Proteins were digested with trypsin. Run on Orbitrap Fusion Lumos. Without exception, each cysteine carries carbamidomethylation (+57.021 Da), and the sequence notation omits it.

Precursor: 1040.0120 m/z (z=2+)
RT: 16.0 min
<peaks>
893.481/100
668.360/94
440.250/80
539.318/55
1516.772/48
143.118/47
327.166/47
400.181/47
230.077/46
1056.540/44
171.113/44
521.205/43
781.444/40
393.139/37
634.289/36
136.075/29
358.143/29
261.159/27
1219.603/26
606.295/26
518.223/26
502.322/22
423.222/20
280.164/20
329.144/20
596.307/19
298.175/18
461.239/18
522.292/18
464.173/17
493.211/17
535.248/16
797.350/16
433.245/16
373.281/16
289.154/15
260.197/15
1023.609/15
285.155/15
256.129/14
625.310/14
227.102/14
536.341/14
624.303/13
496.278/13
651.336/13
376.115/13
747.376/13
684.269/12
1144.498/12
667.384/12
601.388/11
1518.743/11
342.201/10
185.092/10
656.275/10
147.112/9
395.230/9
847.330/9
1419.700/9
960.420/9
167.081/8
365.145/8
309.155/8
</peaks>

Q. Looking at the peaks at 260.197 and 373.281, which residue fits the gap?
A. The gap equals 113.084 and corresponds to leucine or isoleucine (L/I), which has a residue mass of 113.084.

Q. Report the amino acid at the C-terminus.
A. Lysine (K)

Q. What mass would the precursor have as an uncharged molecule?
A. 2078.009 Da, where the mass equals 2 times (m/z − 1.00728).

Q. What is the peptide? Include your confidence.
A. AVNDYPSLYYPEMYILK (secure)

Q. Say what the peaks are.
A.
y7+	893.481
y12+	1516.772
a2+	143.118
b4+	400.181
y8+	1056.540
b2+	171.113
int(YPEM)	521.205
int(NDY)	393.139
int(PEMYI)	634.289
imm. Y	136.075
int(PEM)	358.143
y9+	1219.603
int(PSL-H2O)	280.164
int(VND)	329.144
int(PSL)	298.175
int(YPSL)	461.239
y3+	373.281
y2+	260.197
b3+	285.155
y4+	536.341
int(PSLYY)	624.303
int(PEMYIL)	747.376
y5+	667.384
y1+	147.112

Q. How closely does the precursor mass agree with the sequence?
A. Referenced to the computed m/z of 1040.0108, the error is +1.1 ppm.

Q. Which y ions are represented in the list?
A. y1, y2, y3, y4, y5, y7, y8, y9 and y12.

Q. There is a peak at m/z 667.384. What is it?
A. The signal at m/z 667.384 corresponds to y5+, namely the last 5 residues (MYILK), charge 1+.

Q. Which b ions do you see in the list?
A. b2, b3 and b4.